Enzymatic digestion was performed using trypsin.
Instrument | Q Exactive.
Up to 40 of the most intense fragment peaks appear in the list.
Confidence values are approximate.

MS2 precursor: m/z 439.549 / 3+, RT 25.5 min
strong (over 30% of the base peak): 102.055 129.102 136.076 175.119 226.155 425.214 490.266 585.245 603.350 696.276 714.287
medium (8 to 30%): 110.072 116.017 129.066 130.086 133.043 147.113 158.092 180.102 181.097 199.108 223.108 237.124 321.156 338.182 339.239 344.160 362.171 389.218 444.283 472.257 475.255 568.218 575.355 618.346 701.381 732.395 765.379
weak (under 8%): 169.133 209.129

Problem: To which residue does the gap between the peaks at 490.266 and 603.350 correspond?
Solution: The residue matching the gap of 113.084 is leucine or isoleucine (L/I), residue mass 113.084.

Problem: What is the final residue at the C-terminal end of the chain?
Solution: It is arginine (R).

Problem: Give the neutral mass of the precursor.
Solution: Neutral mass = 3 × (m/z − 1.00728) = 1315.625 Da.

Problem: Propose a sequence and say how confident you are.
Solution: KPTYIEC(cam)SYR
Confidence in the match: confident
Other candidates: none

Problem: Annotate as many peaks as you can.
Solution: 102.06: Imm-E; 133.04: Imm-C(cam); 136.08: Imm-Y; 158.09: y1-NH3; 175.12: y1; 181.10: internal PT-H2O; 199.11: internal PT; 209.13: b2-NH3; 226.16: b2; 237.12: b4-NH3++; 321.16: y2-NH3; 338.18: y2; 344.16: internal PTY-H2O; 362.17: internal PTY; 425.21: y3; 472.26: b4-H2O; 475.26: internal PTYI; 490.27: b4; 568.22: y4-NH3; 575.36: a5; 585.25: y4; 603.35: b5; 696.28: y5-H2O; 714.29: y5; 732.40: b6

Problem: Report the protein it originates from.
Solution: 7-dehydrocholesterol reductase (dhcr7, A0A8C4EA42), residues 376 to 385.

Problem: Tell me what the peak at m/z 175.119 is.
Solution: The peak at m/z 175.119 is y1: the last residue (R), charge 1+.